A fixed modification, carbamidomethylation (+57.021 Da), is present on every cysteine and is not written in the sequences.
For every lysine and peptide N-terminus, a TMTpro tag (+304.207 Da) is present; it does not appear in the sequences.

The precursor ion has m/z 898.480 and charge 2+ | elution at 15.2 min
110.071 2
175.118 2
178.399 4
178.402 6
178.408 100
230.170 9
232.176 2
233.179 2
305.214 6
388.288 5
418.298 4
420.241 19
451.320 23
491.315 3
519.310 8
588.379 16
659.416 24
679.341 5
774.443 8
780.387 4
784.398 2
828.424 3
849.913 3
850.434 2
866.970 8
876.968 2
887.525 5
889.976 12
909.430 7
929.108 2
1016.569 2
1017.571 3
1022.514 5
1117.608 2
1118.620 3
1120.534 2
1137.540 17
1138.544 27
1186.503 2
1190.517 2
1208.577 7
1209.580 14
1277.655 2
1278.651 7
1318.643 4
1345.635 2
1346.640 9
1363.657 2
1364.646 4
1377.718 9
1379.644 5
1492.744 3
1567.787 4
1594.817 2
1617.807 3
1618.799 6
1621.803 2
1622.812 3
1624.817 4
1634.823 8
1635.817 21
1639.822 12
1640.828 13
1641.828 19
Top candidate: DVCTELDAHK
Match confidence: secure
Theoretical neutral mass: 1794.9431 Da; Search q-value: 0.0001; Taxon: Homo sapiens
Peak annotations:
* 451.320 = y1
* 588.379 = y2
* 659.416 = y3
* 774.443 = y4
* 887.525 = y5
* 1016.569 = y6
* 1117.608 = y7
* 1277.655 = y8
* 420.241 = b1
* 519.310 = b2
* 679.341 = b3
* 780.387 = b4
* 909.430 = b5
* 1022.514 = b6
* 1137.540 = b7
* 1208.577 = b8
* 1345.635 = b9
* 491.315 = a2
* 110.071 = immonium H
* 305.214 = tag ion

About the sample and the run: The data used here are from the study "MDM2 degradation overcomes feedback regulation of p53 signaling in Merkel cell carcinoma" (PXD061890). Sample organism: Homo sapiens. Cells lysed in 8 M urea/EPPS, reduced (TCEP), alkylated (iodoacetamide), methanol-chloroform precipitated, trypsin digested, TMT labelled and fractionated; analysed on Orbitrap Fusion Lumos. Cleaved with trypsin. The spectra come from Orbitrap Fusion Lumos, and fragmentation was by HCD.